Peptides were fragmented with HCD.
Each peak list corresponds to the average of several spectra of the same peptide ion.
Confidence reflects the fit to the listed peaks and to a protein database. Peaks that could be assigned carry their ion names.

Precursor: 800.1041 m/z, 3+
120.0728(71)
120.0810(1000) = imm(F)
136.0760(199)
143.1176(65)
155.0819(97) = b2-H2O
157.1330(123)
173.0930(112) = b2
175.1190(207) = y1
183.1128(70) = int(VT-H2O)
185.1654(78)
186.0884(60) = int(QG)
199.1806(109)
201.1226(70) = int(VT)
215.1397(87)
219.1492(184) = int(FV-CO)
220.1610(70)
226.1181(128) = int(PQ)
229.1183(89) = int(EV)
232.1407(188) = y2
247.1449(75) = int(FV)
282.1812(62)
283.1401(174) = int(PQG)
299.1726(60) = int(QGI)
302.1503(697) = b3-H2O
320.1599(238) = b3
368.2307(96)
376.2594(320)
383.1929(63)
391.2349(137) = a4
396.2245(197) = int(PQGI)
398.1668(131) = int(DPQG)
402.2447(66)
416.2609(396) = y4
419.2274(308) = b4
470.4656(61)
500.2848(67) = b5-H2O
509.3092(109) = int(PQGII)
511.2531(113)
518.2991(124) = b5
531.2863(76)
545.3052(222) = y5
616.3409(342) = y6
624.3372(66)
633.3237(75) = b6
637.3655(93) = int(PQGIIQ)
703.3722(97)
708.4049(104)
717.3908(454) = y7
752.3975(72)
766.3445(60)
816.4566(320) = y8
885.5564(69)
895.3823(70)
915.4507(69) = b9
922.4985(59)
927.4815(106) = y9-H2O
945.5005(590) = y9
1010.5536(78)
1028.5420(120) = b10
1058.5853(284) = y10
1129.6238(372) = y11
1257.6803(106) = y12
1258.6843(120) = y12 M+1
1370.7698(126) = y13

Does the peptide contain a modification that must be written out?
Yep: methylation on I21.

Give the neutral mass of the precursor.
Computed: 2397.290 Da. Method: (m/z − 1.00728) × 3.

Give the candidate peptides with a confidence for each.
#1 ATFVVDPQGIIQAIEVTAEGI[+14.0157]GR | 99%

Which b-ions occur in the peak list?
b2, b3, b4, b5, b6, b9 and b10.

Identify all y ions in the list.
y1, y2, y4, y5, y6, y7, y8, y9, y10, y11, y12 and y13.

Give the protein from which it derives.
Alkyl hydroperoxide reductase C (ahpC, P0AE08), residues 121 to 143.